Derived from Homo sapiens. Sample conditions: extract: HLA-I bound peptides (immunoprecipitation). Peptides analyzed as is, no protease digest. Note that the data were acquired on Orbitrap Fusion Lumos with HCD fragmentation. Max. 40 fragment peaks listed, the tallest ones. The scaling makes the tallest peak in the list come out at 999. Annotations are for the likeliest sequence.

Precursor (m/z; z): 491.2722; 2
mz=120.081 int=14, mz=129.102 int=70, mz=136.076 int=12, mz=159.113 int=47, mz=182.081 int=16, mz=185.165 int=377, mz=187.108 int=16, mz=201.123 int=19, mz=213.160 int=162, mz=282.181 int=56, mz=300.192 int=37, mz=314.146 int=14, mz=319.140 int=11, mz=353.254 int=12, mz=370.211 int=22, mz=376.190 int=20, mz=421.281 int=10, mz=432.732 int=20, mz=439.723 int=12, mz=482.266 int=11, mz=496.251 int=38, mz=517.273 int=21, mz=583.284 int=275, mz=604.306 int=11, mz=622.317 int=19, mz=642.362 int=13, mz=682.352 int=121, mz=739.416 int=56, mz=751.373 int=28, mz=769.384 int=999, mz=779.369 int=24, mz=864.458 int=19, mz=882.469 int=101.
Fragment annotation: y4 (496.251), y5 (583.284), y6 (682.352), y7 (769.384), y8 (882.469), b2 (213.160), b3 (300.192), y7-18 (751.373), y7-18^2 (376.190), y8-18 (864.458), y8-18^2 (432.732), b3-18 (282.181), a2 (185.165), precursor-18^2 (482.266), int SV-28 (159.113), int SV (187.108), int LS (201.123), immonium F (120.081)
Best hit: VLSVSSRSF (confidence 0.99)
PTMs: none; Elemental formula: C43H72N12O14; Error: +0.8 ppm; Matched intensity: 88%; Cleavages seen: 5 of 8; From protein: Serum amyloid A-2 protein (SAA2, P0DJI9); Position in protein: 13-21; Protein's organism: Homo sapiens; Order taken from the database: S6-F9